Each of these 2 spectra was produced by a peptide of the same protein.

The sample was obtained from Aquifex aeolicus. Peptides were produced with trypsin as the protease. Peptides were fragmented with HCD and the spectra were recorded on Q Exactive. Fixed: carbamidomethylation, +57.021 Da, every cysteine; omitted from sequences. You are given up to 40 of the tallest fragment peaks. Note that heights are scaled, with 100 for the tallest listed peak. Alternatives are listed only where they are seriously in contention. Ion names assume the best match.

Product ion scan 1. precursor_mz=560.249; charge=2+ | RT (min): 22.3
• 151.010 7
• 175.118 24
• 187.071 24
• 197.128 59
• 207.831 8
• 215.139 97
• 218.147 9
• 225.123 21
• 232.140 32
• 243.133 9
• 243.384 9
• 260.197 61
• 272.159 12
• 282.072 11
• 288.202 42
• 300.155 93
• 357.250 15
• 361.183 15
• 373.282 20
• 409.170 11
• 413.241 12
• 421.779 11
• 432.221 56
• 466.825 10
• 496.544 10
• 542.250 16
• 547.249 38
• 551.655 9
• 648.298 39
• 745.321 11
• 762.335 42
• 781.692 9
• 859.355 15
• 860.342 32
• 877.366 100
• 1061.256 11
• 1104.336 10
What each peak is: {"y1": 175.118, "int DA": 187.071, "a2": 215.139, "b2-18": 225.123, "y2": 232.140, "b2": 243.133, "y3": 361.183, "y4": 432.221, "y5": 547.249, "y6": 648.298, "y7-17": 745.321, "y7": 762.335, "y8-18": 859.355, "y8-17": 860.342, "y8": 877.366}
Putative IDs:
1. EIDNTDAEGR (almost certain, 99%)

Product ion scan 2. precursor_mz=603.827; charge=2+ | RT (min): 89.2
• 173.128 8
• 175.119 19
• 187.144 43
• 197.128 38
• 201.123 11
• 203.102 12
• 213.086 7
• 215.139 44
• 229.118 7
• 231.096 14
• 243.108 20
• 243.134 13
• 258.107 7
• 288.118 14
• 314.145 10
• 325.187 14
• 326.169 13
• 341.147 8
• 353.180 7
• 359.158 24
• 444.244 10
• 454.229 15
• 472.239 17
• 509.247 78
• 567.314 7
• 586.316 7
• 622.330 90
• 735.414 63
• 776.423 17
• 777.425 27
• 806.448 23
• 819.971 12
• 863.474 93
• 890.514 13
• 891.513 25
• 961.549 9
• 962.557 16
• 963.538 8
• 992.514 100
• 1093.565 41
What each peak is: {"y1": 175.119, "a2": 187.144, "b2-18": 197.128, "int TE-28": 203.102, "int TE-18": 213.086, "b2": 215.139, "int TE": 231.096, "int EGA": 258.107, "int TEG": 288.118, "b3-18": 326.169, "int TEGA": 359.158, "a5": 444.244, "b5-18": 454.229, "b5": 472.239, "y4": 509.247, "b6-18": 567.314, "y5": 622.330, "y6": 735.414, "y7": 806.448, "y8": 863.474, "y9": 992.514, "y10": 1093.565}
Putative IDs:
1. ITEGAILGNYR (almost certain, 99%)

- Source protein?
  Probable cytosol aminopeptidase (pepA, O67868).

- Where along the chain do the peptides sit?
  ITEGAILGNYR (126-136), EIDNTDAEGR (334-343).

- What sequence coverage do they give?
  4%, that is 21 of 493 residues.